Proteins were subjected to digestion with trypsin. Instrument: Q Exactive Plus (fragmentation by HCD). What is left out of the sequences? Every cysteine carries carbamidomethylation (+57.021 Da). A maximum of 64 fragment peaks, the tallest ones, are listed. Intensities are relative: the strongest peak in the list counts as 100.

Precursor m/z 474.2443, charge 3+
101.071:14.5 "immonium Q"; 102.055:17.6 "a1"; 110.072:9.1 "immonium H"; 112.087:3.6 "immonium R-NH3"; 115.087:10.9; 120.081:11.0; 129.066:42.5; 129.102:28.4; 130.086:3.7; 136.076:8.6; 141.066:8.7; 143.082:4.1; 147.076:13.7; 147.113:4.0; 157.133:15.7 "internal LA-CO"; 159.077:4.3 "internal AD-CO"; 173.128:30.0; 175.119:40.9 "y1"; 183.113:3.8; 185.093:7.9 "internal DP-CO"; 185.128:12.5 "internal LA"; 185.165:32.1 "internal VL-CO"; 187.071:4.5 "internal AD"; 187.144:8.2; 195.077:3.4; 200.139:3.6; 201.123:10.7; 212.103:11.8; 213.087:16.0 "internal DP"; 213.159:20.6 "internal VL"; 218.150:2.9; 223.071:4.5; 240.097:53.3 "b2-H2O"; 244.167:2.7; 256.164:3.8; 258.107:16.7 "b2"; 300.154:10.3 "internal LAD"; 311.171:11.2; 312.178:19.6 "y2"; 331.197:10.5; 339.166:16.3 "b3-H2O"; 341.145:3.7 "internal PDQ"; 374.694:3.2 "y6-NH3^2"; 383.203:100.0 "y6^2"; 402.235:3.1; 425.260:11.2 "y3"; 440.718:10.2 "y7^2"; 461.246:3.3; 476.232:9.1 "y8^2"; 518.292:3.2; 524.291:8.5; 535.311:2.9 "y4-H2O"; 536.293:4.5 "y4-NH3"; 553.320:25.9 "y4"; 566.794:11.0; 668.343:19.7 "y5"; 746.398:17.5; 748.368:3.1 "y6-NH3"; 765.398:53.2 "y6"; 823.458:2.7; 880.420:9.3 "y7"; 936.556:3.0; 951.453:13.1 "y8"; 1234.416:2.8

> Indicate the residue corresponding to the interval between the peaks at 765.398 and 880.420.
The gap amounts to 115.022; the matching residue is aspartate (D) at residue mass 115.027.

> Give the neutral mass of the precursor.
A neutral mass of 1419.711 Da follows from (m/z − 1.00728) × 3.

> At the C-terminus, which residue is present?
Arginine, written R.

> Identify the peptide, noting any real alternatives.
EQVLADPDQLHR
Chance of being right: 99%

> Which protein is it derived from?
histidine kinase (cenK, A0A0H3C509), residues 364 to 375.

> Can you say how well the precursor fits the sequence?
Calculation gives m/z 474.2442, hence an error of +0.3 ppm.